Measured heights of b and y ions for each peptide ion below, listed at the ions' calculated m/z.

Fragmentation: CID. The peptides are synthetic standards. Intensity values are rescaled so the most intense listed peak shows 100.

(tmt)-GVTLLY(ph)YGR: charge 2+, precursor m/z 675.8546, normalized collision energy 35
232.140	10 = y2;
287.192	38 = b1;
376.162	6 = y5++;
386.260	52 = b2;
395.204	24 = y3;
487.308	45 = b3;
600.392	73 = b4;
638.233	50 = y4;
713.476	100 = b5;
751.317	48 = y5;
864.402	46 = y6;
956.506	69 = b6;
965.449	86 = y7;
1064.518	19 = y8;
1119.569	29 = b7;
1176.590	48 = b8

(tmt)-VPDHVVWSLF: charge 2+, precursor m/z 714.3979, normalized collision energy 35
279.170	7 = y2;
329.239	7 = b1;
366.202	4 = y3;
389.226	52 = b5++;
438.761	100 = b6++;
501.756	16 = y8++;
531.800	66 = b7++;
541.318	18 = b3;
550.282	2 = y9++;
552.282	23 = y4;
575.316	71 = b8++;
631.858	50 = b9++;
651.350	9 = y5;
678.377	21 = b4;
777.446	41 = b5;
876.514	79 = b6;
887.477	4 = y7;
1002.504	4 = y8;
1062.593	9 = b7;
1099.557	5 = y9;
1149.625	4 = b8

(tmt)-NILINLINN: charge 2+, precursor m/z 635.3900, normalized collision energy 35
247.104	32 = y2;
344.213	2 = b1;
360.188	12 = y3;
457.297	7 = b2;
473.272	6 = y4;
570.381	22 = b3;
587.315	30 = y5;
683.465	49 = b4;
700.399	7 = y6;
797.508	18 = b5;
813.483	3 = y7;
910.592	42 = b6;
1023.676	100 = b7;
1137.719	4 = b8

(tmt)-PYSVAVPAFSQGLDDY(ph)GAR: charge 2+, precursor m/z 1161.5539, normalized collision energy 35
490.286	6 = b2;
546.207	13 = y4;
577.318	11 = b3;
661.234	17 = y5;
676.387	22 = b4;
747.424	69 = b5;
776.261	4 = y6;
846.492	100 = b6;
873.398	2 = y16++;
889.345	3 = y7;
916.914	3 = y17++;
943.545	5 = b7;
946.367	8 = y8;
998.446	1 = y18++;
1014.582	6 = b8;
1074.425	4 = y9;
1248.683	3 = b10;
1308.526	8 = y11;
1376.741	4 = b11;
1379.563	14 = y12;
1433.763	1 = b12;
1476.615	100 = y13;
1546.847	5 = b13;
1575.684	10 = y14;
1646.721	14 = y15;
1661.874	9 = b14;
1745.789	3 = y16;
1776.901	9 = b15;
1832.821	3 = y17

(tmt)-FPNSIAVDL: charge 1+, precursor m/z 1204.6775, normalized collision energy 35
377.239	7 = b1;
530.318	1 = y5;
588.334	5 = b3;
675.366	16 = b4;
788.450	32 = b5;
828.446	18 = y8;
859.488	50 = b6;
958.556	55 = b7;
1073.583	100 = b8

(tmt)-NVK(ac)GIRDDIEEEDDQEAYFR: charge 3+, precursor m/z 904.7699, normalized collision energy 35
322.187	3 = y2;
335.708	2 = b4++;
344.213	6 = b1;
392.250	2 = b5++;
443.282	3 = b2;
470.301	15 = b6++;
485.251	2 = y3;
522.225	1 = y8++;
527.814	28 = b7++;
556.288	18 = y4;
585.327	100 = b8++;
586.746	15 = y9++;
613.387	13 = b3;
641.869	11 = b9++;
651.268	2 = y10++;
670.409	3 = b4;
685.330	6 = y5;
706.391	34 = b10++;
715.789	2 = y11++;
770.912	26 = b11++;
783.493	7 = b5;
813.389	64 = y6;
835.433	33 = b12++;
887.358	22 = y14++;
892.947	64 = b13++;
928.416	44 = y7;
950.460	95 = b14++;
965.409	2 = y15++;
1014.490	9 = b15++;
1021.951	2 = y16++;
1043.443	12 = y8;
1050.461	5 = y17++;
1054.621	3 = b7;
1079.011	23 = b16++;
1114.529	19 = b17++;
1135.514	11 = y18++;
1169.648	5 = b8;
1172.485	6 = y9;
1185.048	7 = y19++;
1269.595	15 = b19++;
1282.732	3 = b9;
1301.528	9 = y10;
1411.774	1 = b10;
1430.571	4 = y11;
1543.655	13 = y12;
1658.682	7 = y13;
1773.709	2 = y14

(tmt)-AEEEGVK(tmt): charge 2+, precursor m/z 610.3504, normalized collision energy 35
301.207	11 = b1;
331.208	5 = y4++;
376.276	31 = y1;
430.250	25 = b2;
460.250	100 = y6++;
475.344	6 = y2;
532.366	51 = y3;
559.292	26 = b3;
661.408	24 = y4;
688.335	30 = b4;
745.357	13 = b5;
790.451	22 = y5;
844.425	20 = b6;
919.493	15 = y6

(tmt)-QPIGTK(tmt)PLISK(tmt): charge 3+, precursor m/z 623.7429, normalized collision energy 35
188.642	1 = y1++;
358.229	44 = b1;
376.276	7 = y1;
455.282	3 = b2;
463.308	17 = y2;
542.350	50 = b6++;
568.366	5 = b3;
572.397	10 = y6++;
576.392	9 = y3;
590.876	7 = b7++;
647.418	14 = b8++;
651.431	14 = y8++;
689.476	2 = y4;
703.960	10 = b9++;
707.974	2 = y9++;
726.435	8 = b5;
747.476	9 = b10++;
756.500	100 = y10++;
786.529	33 = y5;
1083.693	1 = b6

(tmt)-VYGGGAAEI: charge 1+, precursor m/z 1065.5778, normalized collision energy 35
329.239	6 = b1;
492.302	15 = b2;
517.262	1 = y6;
549.323	9 = b3;
606.345	12 = b4;
663.366	17 = b5;
734.403	41 = b6;
737.346	9 = y8;
805.441	46 = b7;
934.483	100 = b8

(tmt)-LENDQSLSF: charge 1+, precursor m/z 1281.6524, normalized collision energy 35
472.297	12 = b2;
586.340	10 = b3;
701.367	100 = b4;
829.425	33 = b5;
916.457	53 = b6;
1029.541	74 = b7;
1116.573	58 = b8

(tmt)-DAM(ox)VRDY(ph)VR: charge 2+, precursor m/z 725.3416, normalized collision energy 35
274.187	1 = y2;
345.197	72 = b1;
416.234	6 = b2;
467.237	3 = b6++;
517.217	100 = y3;
517.728	16 = y7++;
553.247	35 = y8++;
563.270	7 = b3;
588.752	2 = b7++;
632.244	13 = y4;
638.286	6 = b8++;
662.338	23 = b4;
788.345	6 = y5;
818.439	6 = b5;
887.414	5 = y6;
933.466	68 = b6;
1034.449	2 = y7;
1105.486	60 = y8;
1176.496	1 = b7;
1275.564	10 = b8

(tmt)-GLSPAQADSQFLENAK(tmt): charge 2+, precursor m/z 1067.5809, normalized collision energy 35
376.276	13 = y1;
400.276	13 = b2;
447.313	11 = y2;
487.308	35 = b3;
561.356	26 = y3;
584.361	1 = b4;
655.398	16 = b5;
690.398	19 = y4;
783.456	27 = b6;
803.482	18 = y5;
824.431	5 = y13++;
854.493	15 = b7;
950.551	23 = y6;
969.520	97 = b8;
1056.552	1 = b9;
1078.609	6 = y7;
1165.641	100 = y8;
1184.611	17 = b10;
1280.668	23 = y9;
1331.679	15 = b11;
1351.706	27 = y10;
1444.763	13 = b12;
1479.764	10 = y11;
1550.801	5 = y12;
1573.806	19 = b13;
1647.854	40 = y13;
1687.849	9 = b14;
1734.886	13 = y14;
1758.886	9 = b15;
1847.970	2 = y15

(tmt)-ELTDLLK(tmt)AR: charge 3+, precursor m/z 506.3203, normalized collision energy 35
175.119	2 = y1;
359.213	3 = b1;
415.295	100 = y5++;
472.297	2 = b2;
579.874	2 = y8++;
636.402	9 = b7++;
671.921	7 = b8++;
688.371	33 = b4;
801.456	2 = b5